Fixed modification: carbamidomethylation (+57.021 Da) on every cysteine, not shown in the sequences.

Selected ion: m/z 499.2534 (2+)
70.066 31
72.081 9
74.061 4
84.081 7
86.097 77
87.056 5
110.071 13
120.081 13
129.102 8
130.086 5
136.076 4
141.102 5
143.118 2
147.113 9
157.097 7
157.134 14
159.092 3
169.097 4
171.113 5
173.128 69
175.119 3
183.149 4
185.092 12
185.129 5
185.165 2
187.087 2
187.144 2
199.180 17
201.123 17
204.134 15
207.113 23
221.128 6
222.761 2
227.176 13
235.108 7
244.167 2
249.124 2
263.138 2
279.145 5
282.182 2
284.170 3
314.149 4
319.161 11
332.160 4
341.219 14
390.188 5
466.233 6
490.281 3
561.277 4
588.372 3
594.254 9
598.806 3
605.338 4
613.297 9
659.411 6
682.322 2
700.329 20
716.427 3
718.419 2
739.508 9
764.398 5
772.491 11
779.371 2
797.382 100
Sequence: SLPSFFN(deam)GK
Estimated confidence: 99%
PTMs: deamidation on N7; Chemical formula: C47H68N10O14; Precursor mass error: +0.6 ppm; Matched intensity: 70%; Precursor neutral mass: 996.492 Da; Order not shown by the fragments: S1-L2
Marked peaks:
immonium P: 70.066
immonium K-NH3: 84.081
immonium L/I: 86.097
immonium F: 120.081
y1-H2O: 129.102
y1-NH3: 130.086
y1: 147.113
internal PS-CO: 157.097
a2: 173.128
internal PS: 185.092
b2: 201.123
y2: 204.134
internal SF-CO: 207.113
internal SF: 235.108
internal PSF-H2O: 314.149
y3: 319.161
internal PSF: 332.160
y7-H2O 2+: 390.188
y4: 466.233
internal PSFFN(deam): 594.254
y5: 613.297
y6-H2O: 682.322
y6: 700.329
y7-H2O: 779.371
y7: 797.382

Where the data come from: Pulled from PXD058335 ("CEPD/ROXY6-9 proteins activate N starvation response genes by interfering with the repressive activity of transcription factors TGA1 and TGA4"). Organism of origin: Arabidopsis thaliana. The sample: strain: Col-0; material: root; treatment: biotin 150 µM, 1 h; extract: streptavidin pull-down of biotinylated proteins. The protein sample was treated with trypsin for digestion. The mass spectrometer used for acquisition was Q Exactive HF. Fragment m/z values are singly charged equivalents where a charge could be assigned, and as recorded otherwise.